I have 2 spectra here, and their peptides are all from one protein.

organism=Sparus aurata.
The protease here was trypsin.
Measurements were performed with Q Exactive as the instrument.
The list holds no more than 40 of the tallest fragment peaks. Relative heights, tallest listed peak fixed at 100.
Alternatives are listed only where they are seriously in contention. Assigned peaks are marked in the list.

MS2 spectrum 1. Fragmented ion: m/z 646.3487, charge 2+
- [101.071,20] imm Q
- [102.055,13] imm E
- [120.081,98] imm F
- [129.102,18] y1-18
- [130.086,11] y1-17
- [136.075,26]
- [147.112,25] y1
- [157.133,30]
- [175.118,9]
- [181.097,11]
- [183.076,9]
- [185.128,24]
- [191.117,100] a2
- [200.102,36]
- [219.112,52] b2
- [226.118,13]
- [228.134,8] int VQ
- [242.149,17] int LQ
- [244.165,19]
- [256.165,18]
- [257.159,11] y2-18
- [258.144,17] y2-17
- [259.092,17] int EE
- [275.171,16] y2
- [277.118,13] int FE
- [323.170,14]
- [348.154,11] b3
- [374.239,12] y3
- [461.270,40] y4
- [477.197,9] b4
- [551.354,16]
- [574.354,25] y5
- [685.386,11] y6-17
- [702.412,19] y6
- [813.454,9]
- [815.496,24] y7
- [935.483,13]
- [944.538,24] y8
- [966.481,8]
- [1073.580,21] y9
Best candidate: AFEELQISVQK
Certainty: 0.99

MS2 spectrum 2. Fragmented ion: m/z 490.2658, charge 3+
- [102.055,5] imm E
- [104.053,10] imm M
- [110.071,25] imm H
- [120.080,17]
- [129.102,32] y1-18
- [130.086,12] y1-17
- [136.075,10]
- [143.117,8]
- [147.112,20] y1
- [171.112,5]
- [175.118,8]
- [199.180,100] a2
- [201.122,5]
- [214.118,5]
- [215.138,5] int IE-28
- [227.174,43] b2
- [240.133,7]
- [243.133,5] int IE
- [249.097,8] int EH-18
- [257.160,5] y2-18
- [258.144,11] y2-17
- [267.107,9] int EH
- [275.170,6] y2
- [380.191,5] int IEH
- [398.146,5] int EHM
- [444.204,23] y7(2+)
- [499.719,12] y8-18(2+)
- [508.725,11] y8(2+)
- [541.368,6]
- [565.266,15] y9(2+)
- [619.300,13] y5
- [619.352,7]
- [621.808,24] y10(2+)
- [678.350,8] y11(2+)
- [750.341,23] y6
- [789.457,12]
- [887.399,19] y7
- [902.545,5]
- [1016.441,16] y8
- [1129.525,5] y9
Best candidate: ILLIEHMESQQK
Certainty: 0.99

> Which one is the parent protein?
Mixed lineage kinase domain like pseudokinase (MLKL, A0A671U353).

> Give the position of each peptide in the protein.
ILLIEHMESQQK (147-158), AFEELQISVQK (159-169).

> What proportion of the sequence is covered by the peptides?
They cover 23 of 469 residues (5%).